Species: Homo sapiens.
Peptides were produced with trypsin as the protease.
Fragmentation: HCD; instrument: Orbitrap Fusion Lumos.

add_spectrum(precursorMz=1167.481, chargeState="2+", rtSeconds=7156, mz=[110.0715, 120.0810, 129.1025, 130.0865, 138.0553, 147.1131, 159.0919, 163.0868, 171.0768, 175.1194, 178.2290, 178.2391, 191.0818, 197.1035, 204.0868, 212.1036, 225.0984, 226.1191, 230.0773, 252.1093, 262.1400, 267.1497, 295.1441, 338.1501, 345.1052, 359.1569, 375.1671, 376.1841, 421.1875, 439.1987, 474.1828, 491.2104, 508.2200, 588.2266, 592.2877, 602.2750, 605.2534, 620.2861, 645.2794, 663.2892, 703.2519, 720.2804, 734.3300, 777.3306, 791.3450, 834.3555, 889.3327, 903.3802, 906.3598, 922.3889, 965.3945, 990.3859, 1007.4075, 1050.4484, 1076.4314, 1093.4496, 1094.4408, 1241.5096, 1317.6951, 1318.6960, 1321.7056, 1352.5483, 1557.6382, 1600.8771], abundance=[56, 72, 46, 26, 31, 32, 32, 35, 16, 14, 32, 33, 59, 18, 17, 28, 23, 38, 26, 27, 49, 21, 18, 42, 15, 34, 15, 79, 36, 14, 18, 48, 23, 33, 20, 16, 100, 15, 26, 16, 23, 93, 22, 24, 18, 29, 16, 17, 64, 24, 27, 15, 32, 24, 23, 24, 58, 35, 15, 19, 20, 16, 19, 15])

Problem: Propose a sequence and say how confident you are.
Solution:
- [Carbamyl]-FFTSHNGMQFSTWDNDNDK 90%

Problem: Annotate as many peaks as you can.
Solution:
110.0715	imm H
120.0810	imm F
129.1025	y1-18
130.0865	y1-17
147.1131	y1
159.0919	imm W
163.0868	a1
191.0818	b1
197.1035	internal SH-28
225.0984	internal SH
230.0773	internal DN
252.1093	internal HN
262.1400	y2
338.1501	b2
345.1052	internal DND
359.1569	y3-17
375.1671	internal STW
376.1841	y3
421.1875	b3-18
439.1987	b3
474.1828	y4-17
491.2104	y4
508.2200	b4-18
588.2266	y5-17
605.2534	y5
645.2794	b5-18
663.2892	b5
703.2519	y6-17
720.2804	y6
777.3306	b6
834.3555	b7
889.3327	y7-17
906.3598	y7
965.3945	b8
990.3859	y8-17
1007.4075	y8
1076.4314	b9-17
1093.4496	b9
1094.4408	y9
1241.5096	y10
1352.5483	y11-17
1557.6382	y13

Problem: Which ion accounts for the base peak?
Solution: Ion: y5. m/z: 605.2534. Corresponds to the last 5 residues (NDNDK), charge 1+.

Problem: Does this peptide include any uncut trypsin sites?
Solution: There are none.

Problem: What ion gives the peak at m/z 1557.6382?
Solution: You are looking at y13 at m/z 1557.6382, which corresponds to the last 13 residues (GMQFSTWDNDNDK), charge 1+.

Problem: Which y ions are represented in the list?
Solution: y1, y2, y3, y4, y5, y6, y7, y8, y9, y10 and y13.